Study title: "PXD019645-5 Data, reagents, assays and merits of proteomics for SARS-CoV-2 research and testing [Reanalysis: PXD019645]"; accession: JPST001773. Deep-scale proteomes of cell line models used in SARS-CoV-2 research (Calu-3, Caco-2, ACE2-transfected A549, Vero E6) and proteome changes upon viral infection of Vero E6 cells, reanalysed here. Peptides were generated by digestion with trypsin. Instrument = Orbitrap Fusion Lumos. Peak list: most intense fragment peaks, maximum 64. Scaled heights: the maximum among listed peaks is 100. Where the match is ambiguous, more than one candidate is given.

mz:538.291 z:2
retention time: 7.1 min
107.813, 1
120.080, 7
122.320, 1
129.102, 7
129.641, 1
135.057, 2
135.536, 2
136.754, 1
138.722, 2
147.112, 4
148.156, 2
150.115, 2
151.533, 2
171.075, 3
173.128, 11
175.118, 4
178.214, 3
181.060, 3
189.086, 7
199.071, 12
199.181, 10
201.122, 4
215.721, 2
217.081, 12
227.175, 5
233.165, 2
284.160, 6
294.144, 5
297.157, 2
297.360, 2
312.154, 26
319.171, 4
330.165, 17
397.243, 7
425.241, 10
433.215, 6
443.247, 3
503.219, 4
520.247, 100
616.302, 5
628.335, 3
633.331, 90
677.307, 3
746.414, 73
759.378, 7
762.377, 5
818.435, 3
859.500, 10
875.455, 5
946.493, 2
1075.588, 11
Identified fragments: 175.118 = y1, 319.171 = y3, 433.215 = y4, 520.247 = y5, 633.331 = y6, 746.414 = y7, 859.500 = y8, 217.081 = b2, 330.165 = b3, 443.247 = b4, 503.219 = y5-17, 616.302 = y6-17, 199.071 = b2-18, 312.154 = b3-18, 425.241 = b4-18, 189.086 = a2, 173.128 = SI-28 internal, 199.181 = IL-28 internal, 201.122 = SI internal, 227.175 = IL internal
Assignment: ESILISNGSR
P(correct): 99%
Other possibilities: none
Formula: C44H78N14O17; Monoisotopic mass: 1074.5669 Da; Backbone bonds with an ion: 7 of 9; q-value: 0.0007; Precursor neutral mass: 1074.567 Da; Order not fixed by the main ion series: E1-S2, G8-S9